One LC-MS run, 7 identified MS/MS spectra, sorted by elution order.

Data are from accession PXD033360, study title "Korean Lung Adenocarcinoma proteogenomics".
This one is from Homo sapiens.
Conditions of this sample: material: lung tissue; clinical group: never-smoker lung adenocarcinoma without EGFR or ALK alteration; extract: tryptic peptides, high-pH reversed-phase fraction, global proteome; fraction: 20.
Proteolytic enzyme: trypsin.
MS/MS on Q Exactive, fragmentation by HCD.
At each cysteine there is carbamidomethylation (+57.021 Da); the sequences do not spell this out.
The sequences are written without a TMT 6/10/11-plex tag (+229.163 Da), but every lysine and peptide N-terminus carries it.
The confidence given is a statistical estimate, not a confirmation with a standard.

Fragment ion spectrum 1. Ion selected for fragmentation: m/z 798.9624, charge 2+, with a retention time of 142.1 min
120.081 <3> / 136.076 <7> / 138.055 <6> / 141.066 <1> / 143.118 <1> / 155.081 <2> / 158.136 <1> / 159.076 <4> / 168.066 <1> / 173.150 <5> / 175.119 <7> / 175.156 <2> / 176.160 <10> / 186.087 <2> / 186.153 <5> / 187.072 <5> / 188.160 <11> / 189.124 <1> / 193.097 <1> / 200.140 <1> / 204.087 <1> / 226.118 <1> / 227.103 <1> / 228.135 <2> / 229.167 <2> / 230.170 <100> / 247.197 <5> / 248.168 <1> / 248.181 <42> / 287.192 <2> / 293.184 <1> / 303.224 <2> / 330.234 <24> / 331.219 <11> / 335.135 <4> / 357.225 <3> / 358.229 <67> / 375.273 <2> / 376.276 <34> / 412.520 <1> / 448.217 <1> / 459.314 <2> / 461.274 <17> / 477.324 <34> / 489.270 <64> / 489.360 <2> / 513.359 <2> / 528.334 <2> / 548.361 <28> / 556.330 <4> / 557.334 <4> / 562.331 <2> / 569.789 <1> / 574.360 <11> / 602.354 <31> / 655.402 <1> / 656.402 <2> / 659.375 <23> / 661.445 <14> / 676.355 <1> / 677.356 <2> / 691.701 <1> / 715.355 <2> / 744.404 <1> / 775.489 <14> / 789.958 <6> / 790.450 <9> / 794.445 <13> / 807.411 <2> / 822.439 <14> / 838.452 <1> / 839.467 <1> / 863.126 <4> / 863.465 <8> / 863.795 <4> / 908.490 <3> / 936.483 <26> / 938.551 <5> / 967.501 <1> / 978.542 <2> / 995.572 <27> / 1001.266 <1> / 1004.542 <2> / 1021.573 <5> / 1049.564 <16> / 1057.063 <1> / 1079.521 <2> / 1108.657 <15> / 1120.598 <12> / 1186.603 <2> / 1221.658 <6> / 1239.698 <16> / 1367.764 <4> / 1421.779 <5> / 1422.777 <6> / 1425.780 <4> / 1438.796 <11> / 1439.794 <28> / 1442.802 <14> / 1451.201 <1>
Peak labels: y1 +K at 376.276 | y2 +T at 477.324 | y3 +A at 548.361 | y4 +L at 661.445 | y5 +N at 775.489 | y6 +Y at 938.551 | y7 +G at 995.572 | y8 +I at 1108.657 | y9 +M at 1239.698 | b1 +Q at 358.229 | b2 +M at 489.270 | b3 +I at 602.354 | b4 +G at 659.375 | b5 +Y at 822.439 | b6 +N at 936.483 | b7 +L at 1049.564 | b8 +A at 1120.598 | b9 +T at 1221.658 | y2-H2O at 459.314 | y7-NH3 at 978.542 | a1 at 330.234 | a2 at 461.274 | a3 at 574.360 | a5 at 794.445 | a6 at 908.490 | a7 at 1021.573 | precursor-H2O++ at 789.958 | precursor-NH3++ at 790.450 | internal NL-CO at 200.140 | internal NL at 228.135 | internal GYN at 335.135 | internal IGYN at 448.217 | immonium Y at 136.076 | whole tag at 230.170
Putative peptide: QMIGYNLATK - 99%
Precursor error: -0.5 ppm; Share of listed intensity explained: 70%; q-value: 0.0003; Residues whose order the peaks leave open: none

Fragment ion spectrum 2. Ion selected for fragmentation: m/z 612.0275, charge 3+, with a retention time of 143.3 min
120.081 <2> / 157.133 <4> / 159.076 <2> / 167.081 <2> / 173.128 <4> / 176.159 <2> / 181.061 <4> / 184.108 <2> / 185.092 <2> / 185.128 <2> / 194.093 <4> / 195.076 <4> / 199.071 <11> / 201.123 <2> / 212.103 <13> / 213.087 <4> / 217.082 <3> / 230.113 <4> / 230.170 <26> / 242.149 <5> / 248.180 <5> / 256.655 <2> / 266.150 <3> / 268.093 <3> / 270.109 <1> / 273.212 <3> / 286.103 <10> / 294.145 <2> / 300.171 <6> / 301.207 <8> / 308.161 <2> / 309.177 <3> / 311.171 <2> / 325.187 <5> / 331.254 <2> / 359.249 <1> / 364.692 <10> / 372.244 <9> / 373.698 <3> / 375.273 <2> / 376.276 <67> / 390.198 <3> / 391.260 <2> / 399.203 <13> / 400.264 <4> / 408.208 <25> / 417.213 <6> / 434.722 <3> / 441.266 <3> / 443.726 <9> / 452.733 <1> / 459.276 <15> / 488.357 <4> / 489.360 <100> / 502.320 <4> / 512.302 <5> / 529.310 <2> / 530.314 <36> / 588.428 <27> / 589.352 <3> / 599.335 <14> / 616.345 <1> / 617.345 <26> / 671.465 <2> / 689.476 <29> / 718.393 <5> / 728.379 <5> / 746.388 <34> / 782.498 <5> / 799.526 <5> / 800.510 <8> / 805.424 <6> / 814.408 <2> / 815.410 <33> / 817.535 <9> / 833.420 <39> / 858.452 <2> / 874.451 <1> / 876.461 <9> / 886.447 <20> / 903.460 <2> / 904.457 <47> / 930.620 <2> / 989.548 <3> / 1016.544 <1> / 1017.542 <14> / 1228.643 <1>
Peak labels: y1 +K at 376.276 | y2 +I at 489.360 | y3 +V at 588.428 | y4 +T at 689.476 | y5 +Q at 817.535 | y6 +L at 930.620 | b1 +A at 301.207 | b2 +A at 372.244 | b3 +S at 459.276 | b4 +A at 530.314 | b5 +S at 617.345 | b6 +E at 746.388 | b7 +S at 833.420 | b8 +A at 904.457 | b9 +L at 1017.542 | y1-NH3 at 359.249 | y4-H2O at 671.465 | y5-H2O at 799.526 | y5-NH3 at 800.510 | y5-H2O++ at 400.264 | b3-H2O at 441.266 | b4-H2O at 512.302 | b5-H2O at 599.335 | b6-H2O at 728.379 | b7-H2O at 815.410 | b8-H2O at 886.447 | b11-H2O at 1228.643 | a1 at 273.212 | a4 at 502.320 | a5 at 589.352 | a6 at 718.393 | a7 at 805.424 | a8 at 876.461 | a9 at 989.548 | internal AL-CO at 157.133 | internal AS at 159.076 | internal TV-CO at 173.128 | internal AL at 185.128 | internal SE-H2O at 199.071 | internal TV at 201.123 | internal QT-H2O at 212.103 | internal SE at 217.082 | internal QT at 230.113 | internal LQ at 242.149 | whole tag at 230.170
Putative peptide: AASASESALQTVIK - 99%
Precursor error: -0.4 ppm; Share of listed intensity explained: 80%; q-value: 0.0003; Residues whose order the peaks leave open: none

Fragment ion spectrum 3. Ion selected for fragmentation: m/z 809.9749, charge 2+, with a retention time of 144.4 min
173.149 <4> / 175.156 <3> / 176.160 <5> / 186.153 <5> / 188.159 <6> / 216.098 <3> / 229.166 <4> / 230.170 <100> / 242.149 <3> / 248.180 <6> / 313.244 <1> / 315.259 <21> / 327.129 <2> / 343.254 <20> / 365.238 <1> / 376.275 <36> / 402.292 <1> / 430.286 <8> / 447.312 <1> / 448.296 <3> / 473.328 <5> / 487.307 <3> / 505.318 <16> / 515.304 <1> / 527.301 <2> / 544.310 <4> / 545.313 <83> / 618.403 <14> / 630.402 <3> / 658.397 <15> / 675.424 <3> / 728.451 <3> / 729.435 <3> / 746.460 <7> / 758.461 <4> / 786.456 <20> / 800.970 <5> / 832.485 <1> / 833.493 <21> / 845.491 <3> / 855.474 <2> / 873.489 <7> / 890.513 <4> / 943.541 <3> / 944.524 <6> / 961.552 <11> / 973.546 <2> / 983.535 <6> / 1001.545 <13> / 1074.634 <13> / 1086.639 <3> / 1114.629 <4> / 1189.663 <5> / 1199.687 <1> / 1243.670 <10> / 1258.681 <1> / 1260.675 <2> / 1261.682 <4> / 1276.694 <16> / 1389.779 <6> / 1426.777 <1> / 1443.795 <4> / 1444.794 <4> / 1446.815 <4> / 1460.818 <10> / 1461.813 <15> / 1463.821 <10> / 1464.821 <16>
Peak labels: y1 +K at 376.275 | y2 +E at 505.318 | y3 +L at 618.403 | y4 +Q at 746.460 | y5 +S at 833.493 | y6 +Q at 961.552 | y7 +I at 1074.634 | y8 +D at 1189.663 | y9 +S at 1276.694 | b1 +I at 343.254 | b2 +S at 430.286 | b3 +D at 545.313 | b4 +I at 658.397 | b5 +Q at 786.456 | b6 +S at 873.489 | b7 +Q at 1001.545 | b8 +L at 1114.629 | b9 +E at 1243.670 | y2-H2O at 487.307 | y4-H2O at 728.451 | y4-NH3 at 729.435 | y6-H2O at 943.541 | y6-NH3 at 944.524 | y9-H2O at 1258.681 | b3-H2O at 527.301 | b6-H2O at 855.474 | b7-H2O at 983.535 | a1 at 315.259 | a2 at 402.292 | a4 at 630.402 | a5 at 758.461 | a6 at 845.491 | a7 at 973.546 | a8 at 1086.639 | precursor-H2O++ at 800.970 | internal QS at 216.098 | internal IQ at 242.149 | whole tag at 230.170
Putative peptide: ISDIQSQLEK - 99%
Precursor error: +0.6 ppm; Share of listed intensity explained: 78%; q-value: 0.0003; Residues whose order the peaks leave open: none

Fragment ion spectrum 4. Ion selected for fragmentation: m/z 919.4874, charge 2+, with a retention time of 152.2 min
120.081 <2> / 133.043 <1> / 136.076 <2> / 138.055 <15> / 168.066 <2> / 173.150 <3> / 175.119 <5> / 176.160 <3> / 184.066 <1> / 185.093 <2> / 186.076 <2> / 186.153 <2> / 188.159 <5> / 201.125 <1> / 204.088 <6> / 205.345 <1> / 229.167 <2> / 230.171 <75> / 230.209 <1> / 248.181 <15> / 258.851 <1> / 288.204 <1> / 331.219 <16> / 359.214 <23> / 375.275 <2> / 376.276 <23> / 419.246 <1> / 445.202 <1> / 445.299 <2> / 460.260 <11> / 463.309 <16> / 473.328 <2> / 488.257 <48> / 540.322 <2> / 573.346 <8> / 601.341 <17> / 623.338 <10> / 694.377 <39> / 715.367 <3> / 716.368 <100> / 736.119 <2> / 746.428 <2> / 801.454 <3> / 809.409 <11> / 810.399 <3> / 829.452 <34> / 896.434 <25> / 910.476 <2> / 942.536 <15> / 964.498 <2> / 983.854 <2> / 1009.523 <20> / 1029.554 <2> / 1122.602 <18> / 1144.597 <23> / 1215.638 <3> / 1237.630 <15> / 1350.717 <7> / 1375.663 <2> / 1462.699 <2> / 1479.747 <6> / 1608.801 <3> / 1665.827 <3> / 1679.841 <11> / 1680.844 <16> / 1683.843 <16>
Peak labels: y1 +K at 376.276 | y2 +S at 463.309 | y3 +C at 623.338 | y4 +A at 694.377 | y5 +D at 809.409 | y6 +S at 896.434 | y7 +L at 1009.523 | y8 +I at 1122.602 | y9 +D at 1237.630 | y10 +I at 1350.717 | y11 +E at 1479.747 | b1 +E at 359.214 | b2 +E at 488.257 | b3 +I at 601.341 | b4 +D at 716.368 | b5 +I at 829.452 | b6 +L at 942.536 | b8 +SD at 1144.597 | b9 +A at 1215.638 | b10 +C at 1375.663 | b11 +S at 1462.699 | y2-H2O at 445.299 | a1 at 331.219 | a2 at 460.260 | a3 at 573.346 | a5 at 801.454 | precursor-H2O++ at 910.476 | internal LS at 201.125 | immonium C(cam) at 133.043 | whole tag at 230.171
Putative peptide: EEIDILSDACSK - 99%
Precursor error: +3.1 ppm; Share of listed intensity explained: 80%; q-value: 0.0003; Residues whose order the peaks leave open: none

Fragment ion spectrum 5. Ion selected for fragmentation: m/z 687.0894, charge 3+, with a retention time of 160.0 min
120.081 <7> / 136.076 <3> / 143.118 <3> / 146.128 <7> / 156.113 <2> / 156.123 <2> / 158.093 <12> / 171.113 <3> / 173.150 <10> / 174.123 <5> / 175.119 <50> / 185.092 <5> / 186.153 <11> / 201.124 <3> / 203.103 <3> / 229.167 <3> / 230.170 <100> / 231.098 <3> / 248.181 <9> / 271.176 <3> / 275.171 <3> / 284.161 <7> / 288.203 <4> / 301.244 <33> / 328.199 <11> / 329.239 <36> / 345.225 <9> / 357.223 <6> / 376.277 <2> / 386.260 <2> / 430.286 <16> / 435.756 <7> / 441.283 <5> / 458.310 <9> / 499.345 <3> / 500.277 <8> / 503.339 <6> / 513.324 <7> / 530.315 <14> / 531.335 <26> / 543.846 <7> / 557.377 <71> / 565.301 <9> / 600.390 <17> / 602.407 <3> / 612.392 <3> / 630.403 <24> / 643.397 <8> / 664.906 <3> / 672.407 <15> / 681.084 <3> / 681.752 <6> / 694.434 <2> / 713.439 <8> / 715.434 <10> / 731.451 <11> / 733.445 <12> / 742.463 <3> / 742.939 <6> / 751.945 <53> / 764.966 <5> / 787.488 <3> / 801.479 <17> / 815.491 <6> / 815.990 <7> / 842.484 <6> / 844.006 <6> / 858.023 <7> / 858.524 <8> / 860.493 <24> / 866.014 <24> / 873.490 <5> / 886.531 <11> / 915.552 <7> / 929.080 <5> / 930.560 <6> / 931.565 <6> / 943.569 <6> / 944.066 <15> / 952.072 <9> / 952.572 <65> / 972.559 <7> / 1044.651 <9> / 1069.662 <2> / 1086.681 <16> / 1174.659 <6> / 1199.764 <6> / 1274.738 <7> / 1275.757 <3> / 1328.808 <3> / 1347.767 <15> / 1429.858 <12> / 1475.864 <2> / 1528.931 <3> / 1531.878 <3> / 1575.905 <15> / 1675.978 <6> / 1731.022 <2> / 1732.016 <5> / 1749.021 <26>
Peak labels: y1 +R at 175.119 | y2 +L at 288.203 | y3 +G at 345.225 | y4 +I at 458.310 | y5 +V at 557.377 | y6 +D at 672.407 | y8 +GK at 1086.681 | y8++ at 543.846 | y9 +I at 1199.764 | y9++ at 600.390 | y10 +E at 1328.808 | y10++ at 664.906 | y11 +T at 1429.858 | y11++ at 715.434 | y12 +V at 1528.931 | y12++ at 764.966 | y13++ +T at 815.491 | y14 +T at 1731.022 | y14++ at 866.014 | b1 +V at 329.239 | b2 +T at 430.286 | b3 +T at 531.335 | b4 +V at 630.403 | b5 +T at 731.451 | b6 +E at 860.493 | b9++ +IGK at 694.434 | b10++ +D at 751.945 | b11++ +V at 801.479 | b12++ +I at 858.023 | b13++ +G at 886.531 | y1-NH3 at 158.093 | y2-NH3 at 271.176 | y3-NH3 at 328.199 | y4-NH3 at 441.283 | y8-NH3 at 1069.662 | b3-H2O at 513.324 | b4-H2O at 612.392 | b5-H2O at 713.439 | b6-H2O at 842.484 | b10-H2O++ at 742.939 | a1 at 301.244 | a3 at 503.339 | a4 at 602.407 | precursor-H2O+++ at 681.084 | internal IG-CO at 143.118 | internal IG at 171.113 | internal TT-H2O at 185.092 | internal TV at 201.124 | internal TT at 203.103 | internal TE at 231.098 | internal GKD at 530.315 | internal IGKD at 643.397 | whole tag at 230.170 | y13++ 13C at 815.990 | b12++ 13C at 858.524
Putative peptide: VTTVTEIGKDVIGLR - 99%
Precursor error: +0.5 ppm; Share of listed intensity explained: 68%; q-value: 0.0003; Residues whose order the peaks leave open: G8-K9

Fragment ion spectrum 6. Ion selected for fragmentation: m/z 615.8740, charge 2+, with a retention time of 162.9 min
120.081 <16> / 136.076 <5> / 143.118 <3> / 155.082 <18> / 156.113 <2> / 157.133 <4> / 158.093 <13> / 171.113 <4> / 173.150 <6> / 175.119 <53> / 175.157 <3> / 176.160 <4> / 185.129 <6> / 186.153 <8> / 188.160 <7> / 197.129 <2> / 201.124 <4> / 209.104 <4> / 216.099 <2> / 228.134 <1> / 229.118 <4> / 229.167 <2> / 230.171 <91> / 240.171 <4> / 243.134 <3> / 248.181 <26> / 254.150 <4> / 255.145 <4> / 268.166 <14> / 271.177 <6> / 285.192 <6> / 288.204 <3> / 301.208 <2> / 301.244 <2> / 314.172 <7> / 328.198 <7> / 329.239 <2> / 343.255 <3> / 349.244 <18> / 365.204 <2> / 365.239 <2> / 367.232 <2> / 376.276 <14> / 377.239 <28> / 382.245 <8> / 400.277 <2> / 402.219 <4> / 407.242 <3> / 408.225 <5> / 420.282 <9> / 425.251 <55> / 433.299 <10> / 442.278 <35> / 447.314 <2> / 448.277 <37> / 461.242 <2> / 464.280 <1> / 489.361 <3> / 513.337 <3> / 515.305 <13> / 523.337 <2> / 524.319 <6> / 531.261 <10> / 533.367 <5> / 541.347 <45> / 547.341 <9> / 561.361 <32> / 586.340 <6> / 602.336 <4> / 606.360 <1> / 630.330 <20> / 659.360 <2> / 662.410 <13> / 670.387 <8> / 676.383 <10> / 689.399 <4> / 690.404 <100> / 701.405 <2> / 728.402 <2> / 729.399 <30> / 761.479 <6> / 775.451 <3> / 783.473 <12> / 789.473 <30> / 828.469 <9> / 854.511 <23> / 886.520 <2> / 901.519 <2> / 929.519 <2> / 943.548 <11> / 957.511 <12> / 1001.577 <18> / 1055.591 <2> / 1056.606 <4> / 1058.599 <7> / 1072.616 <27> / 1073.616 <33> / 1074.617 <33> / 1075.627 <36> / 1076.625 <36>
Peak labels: y1 +R at 175.119 | y2 +L at 288.204 | y4 +PG at 442.278 | y5 +V at 541.347 | y5++ at 271.177 | y6 +E at 670.387 | y7 +L at 783.473 | y8 +A at 854.511 | b1 +F at 377.239 | b2 +A at 448.277 | b3 +L at 561.361 | b4 +E at 690.404 | b5 +V at 789.473 | b6 +P at 886.520 | b7 +G at 943.548 | y1-NH3 at 158.093 | y3-NH3 at 328.198 | y4-NH3 at 425.251 | y5-NH3 at 524.319 | a1 at 349.244 | a2 at 420.282 | a3 at 533.367 | a4 at 662.410 | a5 at 761.479 | internal GL-CO at 143.118 | internal PG at 155.082 | internal AL-CO at 157.133 | internal GL at 171.113 | internal AL at 185.129 | internal VP at 197.129 | internal EV-CO at 201.124 | internal EV at 229.118 | internal LE at 243.134 | internal VPG at 254.150 | internal PGL at 268.166 | internal ALE at 314.172 | internal VPGL at 367.232 | immonium F at 120.081 | whole tag at 230.171
Putative peptide: FALEVPGLR - 99%
Precursor error: -0.0 ppm; Share of listed intensity explained: 60%; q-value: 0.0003; Residues whose order the peaks leave open: none

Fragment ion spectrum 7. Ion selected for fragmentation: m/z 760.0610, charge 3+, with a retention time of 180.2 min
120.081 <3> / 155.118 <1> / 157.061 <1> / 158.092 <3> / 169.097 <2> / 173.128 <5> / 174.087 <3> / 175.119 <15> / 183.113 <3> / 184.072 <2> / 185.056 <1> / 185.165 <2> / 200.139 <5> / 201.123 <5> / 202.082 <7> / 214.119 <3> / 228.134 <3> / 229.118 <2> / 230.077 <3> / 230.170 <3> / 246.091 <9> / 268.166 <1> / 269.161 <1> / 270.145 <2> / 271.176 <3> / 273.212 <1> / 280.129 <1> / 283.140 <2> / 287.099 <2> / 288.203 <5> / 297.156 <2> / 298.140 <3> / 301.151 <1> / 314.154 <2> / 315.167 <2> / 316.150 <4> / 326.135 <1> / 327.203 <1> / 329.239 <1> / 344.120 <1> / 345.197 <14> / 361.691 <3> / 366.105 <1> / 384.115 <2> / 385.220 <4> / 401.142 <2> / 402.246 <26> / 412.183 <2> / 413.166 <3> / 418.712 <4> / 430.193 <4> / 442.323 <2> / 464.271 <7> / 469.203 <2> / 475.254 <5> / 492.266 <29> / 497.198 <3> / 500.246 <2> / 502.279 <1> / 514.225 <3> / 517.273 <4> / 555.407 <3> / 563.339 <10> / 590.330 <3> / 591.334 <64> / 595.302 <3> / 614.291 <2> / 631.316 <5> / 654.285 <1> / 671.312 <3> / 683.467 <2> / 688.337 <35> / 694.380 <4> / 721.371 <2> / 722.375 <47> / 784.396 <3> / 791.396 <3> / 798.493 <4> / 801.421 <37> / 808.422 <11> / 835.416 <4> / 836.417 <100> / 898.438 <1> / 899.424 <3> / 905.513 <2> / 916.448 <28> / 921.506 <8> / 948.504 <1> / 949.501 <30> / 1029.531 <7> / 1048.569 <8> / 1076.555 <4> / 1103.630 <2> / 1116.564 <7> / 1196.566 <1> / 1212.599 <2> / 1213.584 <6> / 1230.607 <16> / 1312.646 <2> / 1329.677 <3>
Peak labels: y1 +R at 175.119 | y2 +I at 288.203 | y3 +N at 402.246 | y4 +D at 517.273 | y5 +N at 631.316 | y6 +G at 688.337 | y7 +I at 801.421 | y8 +D at 916.448 | y9 +L at 1029.531 | y10 +S at 1116.564 | y11 +N at 1230.607 | y12 +V at 1329.677 | b1 +D at 345.197 | b2 +F at 492.266 | b3 +V at 591.334 | b4 +M at 722.375 | b5 +N at 836.417 | b6 +L at 949.501 | b7 +V at 1048.569 | y1-NH3 at 158.092 | y2-NH3 at 271.176 | y3-NH3 at 385.220 | y4-NH3 at 500.246 | y5-NH3 at 614.291 | y6-NH3 at 671.312 | y7-NH3 at 784.396 | y8-H2O at 898.438 | y8-NH3 at 899.424 | y11-H2O at 1212.599 | y11-NH3 at 1213.584 | y12-NH3 at 1312.646 | y15-H2O++ at 835.416 | a2 at 464.271 | a3 at 563.339 | a4 at 694.380 | a5 at 808.422 | a6 at 921.506 | internal SL-CO at 173.128 | internal NS-CO at 174.087 | internal SL-H2O at 183.113 | internal NS-H2O at 184.072 | internal NL-CO at 200.139 | internal SL at 201.123 | internal NS at 202.082 | internal VN at 214.119 | internal NL at 228.134 | internal LD at 229.118 | internal ND at 230.077 | internal MN at 246.091 | internal VNS-H2O at 283.140 | internal GND at 287.099 | internal NSL-H2O at 297.156 | internal SLD-H2O at 298.140 | internal VNS at 301.151 | internal NSL at 315.167 | internal SLD at 316.150 | internal NLV at 327.203 | internal NDN at 344.120 | internal GNDN at 401.142 | internal NSLD at 430.193 | immonium F at 120.081 | whole tag at 230.170
Putative peptide: DFVMNLVNSLDIGNDNIR - 99%
Precursor error: -0.6 ppm; Share of listed intensity explained: 89%; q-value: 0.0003; Residues whose order the peaks leave open: none